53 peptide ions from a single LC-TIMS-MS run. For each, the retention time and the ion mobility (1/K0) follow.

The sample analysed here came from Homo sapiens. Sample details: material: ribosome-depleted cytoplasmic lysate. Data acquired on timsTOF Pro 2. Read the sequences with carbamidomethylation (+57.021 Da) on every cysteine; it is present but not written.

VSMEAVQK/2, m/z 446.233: 21.7 min, 1/K0 0.755
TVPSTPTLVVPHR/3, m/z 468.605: 54.4 min, 1/K0 0.798
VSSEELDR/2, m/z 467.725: 16.6 min, 1/K0 0.797
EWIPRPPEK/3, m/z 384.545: 43.3 min, 1/K0 0.740
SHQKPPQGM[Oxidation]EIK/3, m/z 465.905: 9.1 min, 1/K0 0.783
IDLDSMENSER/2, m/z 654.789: 48.0 min, 1/K0 0.934
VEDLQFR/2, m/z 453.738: 40.7 min, 1/K0 0.797
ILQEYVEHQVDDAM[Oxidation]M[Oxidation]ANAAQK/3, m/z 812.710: 56.3 min, 1/K0 1.043
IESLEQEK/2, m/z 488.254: 20.0 min, 1/K0 0.828
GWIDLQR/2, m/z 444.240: 58.7 min, 1/K0 0.780
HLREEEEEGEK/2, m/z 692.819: 8.9 min, 1/K0 0.941
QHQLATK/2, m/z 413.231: 8.1 min, 1/K0 0.748
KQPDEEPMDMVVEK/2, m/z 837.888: 48.1 min, 1/K0 1.048
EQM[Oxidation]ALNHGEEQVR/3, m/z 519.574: 15.4 min, 1/K0 0.820
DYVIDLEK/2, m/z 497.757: 61.4 min, 1/K0 0.865
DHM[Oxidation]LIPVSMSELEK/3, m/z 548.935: 75.6 min, 1/K0 0.777
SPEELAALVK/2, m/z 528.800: 64.2 min, 1/K0 0.834
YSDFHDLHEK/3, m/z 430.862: 19.9 min, 1/K0 0.722
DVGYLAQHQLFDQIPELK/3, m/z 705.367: 93.2 min, 1/K0 0.921
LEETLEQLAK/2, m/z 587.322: 56.5 min, 1/K0 0.903
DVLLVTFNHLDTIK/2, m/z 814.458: 90.6 min, 1/K0 1.104
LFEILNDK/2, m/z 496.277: 69.9 min, 1/K0 0.827
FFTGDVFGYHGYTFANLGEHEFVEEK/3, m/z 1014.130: 93.3 min, 1/K0 1.142
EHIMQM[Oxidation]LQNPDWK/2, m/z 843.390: 53.8 min, 1/K0 1.040
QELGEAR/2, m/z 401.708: 11.6 min, 1/K0 0.757
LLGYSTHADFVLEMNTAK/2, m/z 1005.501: 78.4 min, 1/K0 1.199
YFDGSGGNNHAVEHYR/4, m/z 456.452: 21.2 min, 1/K0 0.764
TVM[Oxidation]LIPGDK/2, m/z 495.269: 46.5 min, 1/K0 0.795
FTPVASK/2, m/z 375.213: 19.6 min, 1/K0 0.732
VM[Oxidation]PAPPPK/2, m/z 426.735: 15.7 min, 1/K0 0.856
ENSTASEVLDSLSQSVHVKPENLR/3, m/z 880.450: 82.2 min, 1/K0 1.019
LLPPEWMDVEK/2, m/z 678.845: 81.1 min, 1/K0 0.952
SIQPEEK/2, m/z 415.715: 11.6 min, 1/K0 0.769
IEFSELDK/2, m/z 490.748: 52.4 min, 1/K0 0.817
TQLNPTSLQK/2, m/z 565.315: 35.0 min, 1/K0 0.893
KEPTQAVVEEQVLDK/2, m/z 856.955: 46.4 min, 1/K0 1.048
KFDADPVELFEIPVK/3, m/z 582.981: 97.3 min, 1/K0 0.873
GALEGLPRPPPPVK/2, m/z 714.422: 55.9 min, 1/K0 0.988
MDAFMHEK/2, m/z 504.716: 25.1 min, 1/K0 0.831
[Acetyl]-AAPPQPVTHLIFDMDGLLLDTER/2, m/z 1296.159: 105.6 min, 1/K0 1.340
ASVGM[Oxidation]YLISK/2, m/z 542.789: 50.9 min, 1/K0 0.848
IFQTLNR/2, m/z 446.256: 36.2 min, 1/K0 0.810
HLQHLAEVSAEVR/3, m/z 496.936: 33.4 min, 1/K0 0.836
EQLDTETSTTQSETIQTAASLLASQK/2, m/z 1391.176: 87.8 min, 1/K0 1.371
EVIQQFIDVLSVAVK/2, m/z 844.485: 105.2 min, 1/K0 1.126
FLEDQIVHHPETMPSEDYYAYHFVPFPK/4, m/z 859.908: 87.3 min, 1/K0 1.094
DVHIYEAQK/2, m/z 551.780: 24.9 min, 1/K0 0.911
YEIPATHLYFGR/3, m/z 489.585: 70.6 min, 1/K0 0.830
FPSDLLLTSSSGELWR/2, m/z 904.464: 101.5 min, 1/K0 1.111
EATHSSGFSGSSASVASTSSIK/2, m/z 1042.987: 34.1 min, 1/K0 1.190
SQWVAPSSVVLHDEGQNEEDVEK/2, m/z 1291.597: 63.0 min, 1/K0 1.261
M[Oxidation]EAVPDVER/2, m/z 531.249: 29.9 min, 1/K0 0.824
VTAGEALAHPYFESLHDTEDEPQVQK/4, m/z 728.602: 64.9 min, 1/K0 0.976